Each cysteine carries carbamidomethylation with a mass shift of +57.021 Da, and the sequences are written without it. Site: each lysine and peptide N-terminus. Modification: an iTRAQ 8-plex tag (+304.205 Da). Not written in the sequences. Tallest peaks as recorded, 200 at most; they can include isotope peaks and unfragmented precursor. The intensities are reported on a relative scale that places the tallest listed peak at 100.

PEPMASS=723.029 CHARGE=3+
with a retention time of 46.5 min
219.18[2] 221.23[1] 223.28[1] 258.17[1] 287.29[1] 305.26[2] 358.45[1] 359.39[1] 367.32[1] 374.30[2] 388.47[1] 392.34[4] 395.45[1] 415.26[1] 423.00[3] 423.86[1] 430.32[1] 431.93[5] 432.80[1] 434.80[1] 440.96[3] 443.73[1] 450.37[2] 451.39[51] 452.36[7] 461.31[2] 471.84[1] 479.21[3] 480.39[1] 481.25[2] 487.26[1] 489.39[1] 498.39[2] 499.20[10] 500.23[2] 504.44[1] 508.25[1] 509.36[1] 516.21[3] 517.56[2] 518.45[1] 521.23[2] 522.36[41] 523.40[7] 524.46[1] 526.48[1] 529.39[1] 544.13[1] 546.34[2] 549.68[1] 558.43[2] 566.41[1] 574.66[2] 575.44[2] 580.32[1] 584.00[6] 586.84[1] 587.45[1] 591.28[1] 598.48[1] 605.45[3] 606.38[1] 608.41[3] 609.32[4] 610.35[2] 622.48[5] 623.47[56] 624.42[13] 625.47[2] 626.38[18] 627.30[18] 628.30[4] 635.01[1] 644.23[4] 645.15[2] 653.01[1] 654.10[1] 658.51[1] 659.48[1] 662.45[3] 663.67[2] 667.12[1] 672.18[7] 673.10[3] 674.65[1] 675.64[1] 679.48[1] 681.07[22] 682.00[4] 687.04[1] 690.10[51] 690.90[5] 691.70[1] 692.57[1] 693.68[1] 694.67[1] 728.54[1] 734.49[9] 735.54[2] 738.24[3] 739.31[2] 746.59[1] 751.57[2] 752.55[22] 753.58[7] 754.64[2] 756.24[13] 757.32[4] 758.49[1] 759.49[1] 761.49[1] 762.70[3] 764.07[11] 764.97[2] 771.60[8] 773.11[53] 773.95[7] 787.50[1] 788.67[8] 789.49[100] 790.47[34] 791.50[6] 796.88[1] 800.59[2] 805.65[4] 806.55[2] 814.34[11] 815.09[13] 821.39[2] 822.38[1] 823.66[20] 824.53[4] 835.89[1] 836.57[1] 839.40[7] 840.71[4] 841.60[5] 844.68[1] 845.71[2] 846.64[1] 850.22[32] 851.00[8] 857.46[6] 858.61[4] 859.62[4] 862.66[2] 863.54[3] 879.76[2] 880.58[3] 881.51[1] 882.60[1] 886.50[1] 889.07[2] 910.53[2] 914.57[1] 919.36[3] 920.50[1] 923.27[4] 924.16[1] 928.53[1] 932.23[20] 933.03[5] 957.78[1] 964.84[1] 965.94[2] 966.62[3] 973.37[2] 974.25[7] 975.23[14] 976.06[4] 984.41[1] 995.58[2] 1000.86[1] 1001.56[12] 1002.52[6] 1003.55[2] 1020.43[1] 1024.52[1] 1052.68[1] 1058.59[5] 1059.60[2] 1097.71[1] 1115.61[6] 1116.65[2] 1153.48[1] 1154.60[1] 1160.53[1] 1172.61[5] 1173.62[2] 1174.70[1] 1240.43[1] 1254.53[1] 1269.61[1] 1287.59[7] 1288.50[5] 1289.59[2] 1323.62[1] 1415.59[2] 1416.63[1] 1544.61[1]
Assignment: SSFYPDGGGDQETAK [secure, 99%]
Modified residues: only the fixed ones; Calculated monoisotopic mass: 2166.0691 Da; Matched intensity: 62%; Bonds covered: 12 of 14; Precursor neutral mass: 2166.065 Da
Peak labels: y1 (451.39); y2 (522.36); y3 (623.47); y4 (752.55); y5 (880.58); y9^2 (584.00); y11^2 (690.10); y12^2 (771.60); b1 (392.34); b3 (626.38); b4 (789.49); b6 (1001.56); b7 (1058.59); b8 (1115.61); b9 (1172.61); b10 (1287.59); b12^2 (773.11); b13^2 (823.66); y3-H2O (605.45); y4-H2O (734.49); y5-NH3 (863.54); y11-H2O^2 (681.07); b2-H2O (461.31); b3-H2O (608.41); b12-H2O^2 (764.07); b13-H2O^2 (814.34); b14-H2O^2 (850.22); y1 isotope (452.36); y2 isotope (523.40); y3-H2O isotope (606.38); y3 isotope (624.42); y4-H2O isotope (735.54); y4 isotope (753.58); b4 isotope (790.47); y5 isotope (881.51); b6 isotope (1002.52); b7 isotope (1059.60); b8 isotope (1116.65); b9 isotope (1173.62); b10 isotope (1288.50)

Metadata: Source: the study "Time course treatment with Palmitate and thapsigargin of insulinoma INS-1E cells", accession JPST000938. The sample is from Rattus rattus. Experimental condition: material: INS-1E insulinoma cells; strain: INS-1E. Proteins were digested with trypsin. Measured on LTQ Orbitrap Velos (CID). Fragments were measured at unit resolution, so match them within 0.5 m/z.